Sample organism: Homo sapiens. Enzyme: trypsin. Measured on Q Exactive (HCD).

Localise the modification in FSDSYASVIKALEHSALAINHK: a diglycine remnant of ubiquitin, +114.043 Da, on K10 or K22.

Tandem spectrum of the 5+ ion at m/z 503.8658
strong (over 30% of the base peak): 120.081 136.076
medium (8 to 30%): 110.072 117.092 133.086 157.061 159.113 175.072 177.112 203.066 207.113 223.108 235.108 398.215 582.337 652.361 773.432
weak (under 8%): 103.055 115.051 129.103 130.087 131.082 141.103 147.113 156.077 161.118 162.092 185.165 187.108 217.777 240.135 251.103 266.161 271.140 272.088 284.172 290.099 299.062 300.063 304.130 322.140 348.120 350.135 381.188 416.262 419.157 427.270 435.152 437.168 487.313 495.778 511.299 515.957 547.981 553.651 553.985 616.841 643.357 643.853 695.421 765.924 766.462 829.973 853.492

The fragment evidence, y2 at 284.172, y5 at 582.337 and y12(2+) at 652.361, agrees with K10 but not with K22. Site = K10; peptide = FSDSYASVIK[GG]ALEHSALAINHK.

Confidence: 99%
Explained peaks:
| m/z | ion |
|---|---|
| 110.072 | Imm-H |
| 120.081 | Imm-F |
| 129.103 | y1-18 |
| 130.087 | y1-17 |
| 136.076 | Imm-Y |
| 147.113 | y1 |
| 159.113 | int. SV-28 |
| 175.072 | int. SD-28 |
| 187.108 | int. SV |
| 203.066 | int. SD |
| 207.113 | a2 |
| 223.108 | int. SY-28 |
| 235.108 | b2 |
| 251.103 | int. SY |
| 266.161 | y2-18 |
| 272.088 | int. SDS-18 |
| 284.172 | y2 |
| 290.099 | int. SDS |
| 322.140 | a3 |
| 350.135 | b3 |
| 381.188 | y3-17 |
| 398.215 | y3 |
| 419.157 | b4-18 |
| 427.270 | int. IK[GG]A |
| 437.168 | b4 |
| 495.778 | y9(2+) |
| 511.299 | y4 |
| 515.957 | y13(3+) |
| 553.651 | y14(3+) |
| 553.985 | y14(3+) isotope |
| 582.337 | y5 |
| 616.841 | y11(2+) |
| 643.357 | y12-18(2+) |
| 643.853 | y12-17(2+) |
| 652.361 | y12(2+) |
| 695.421 | y6 |
| 766.462 | y7 |
| 773.432 | y13(2+) |
| 829.973 | y14(2+) |
| 853.492 | y8 |